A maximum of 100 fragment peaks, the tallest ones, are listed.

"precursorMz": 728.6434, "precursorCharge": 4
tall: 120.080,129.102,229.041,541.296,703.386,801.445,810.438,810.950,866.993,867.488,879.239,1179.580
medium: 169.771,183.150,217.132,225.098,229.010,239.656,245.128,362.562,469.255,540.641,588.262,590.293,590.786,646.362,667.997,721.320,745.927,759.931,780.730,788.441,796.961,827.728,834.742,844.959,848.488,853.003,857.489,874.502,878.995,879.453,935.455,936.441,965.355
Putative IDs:
1. KRAAAPDRTNPLNITLPFSFIDYYK (high)
Chemical formula: C135H207N35O37
Theoretical neutral mass: 2910.5392 Da
Backbone bonds with an ion: 8 of 24
Source protein: Heat shock 70 kDa protein 12A (HSPA12A, O43301)
Protein positions: 390-414
Neutral mass: 2910.544 Da
Order not shown by the fragments: K1-N10, P11-L12, P17-F18, S19-I21, D22-K25
Peaks accounted for: y(4) 588.262, y(7) +SFI 935.455, y(9) +PF 1179.580, y(9)^2+ 590.293, b(10)^2+ 541.296, b(12)^2+ +PL 646.362, b(13)^2+ +N 703.386, b(13)^3+ 469.255, b(14)^2+ +I 759.931, b(15)^2+ +T 810.438, b(15)^3+ 540.641, b(16)^2+ +L 866.993, y(1)-H2O 129.102, b(8)-H2O 848.488, b(15)-H2O^2+ 801.445, int(PF-CO) 217.132, int(PF) 245.128, Imm-F 120.080, b(16)^2+ isotope 867.488

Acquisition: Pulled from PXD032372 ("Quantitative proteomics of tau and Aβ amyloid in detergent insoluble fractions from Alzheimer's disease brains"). Species of origin: Homo sapiens. Conditions of this sample: material: frontal cortex; clinical group: Alzheimer's disease. Proteolysis: Lys-N. Instrument used: Orbitrap Eclipse. Fragmentation used: HCD.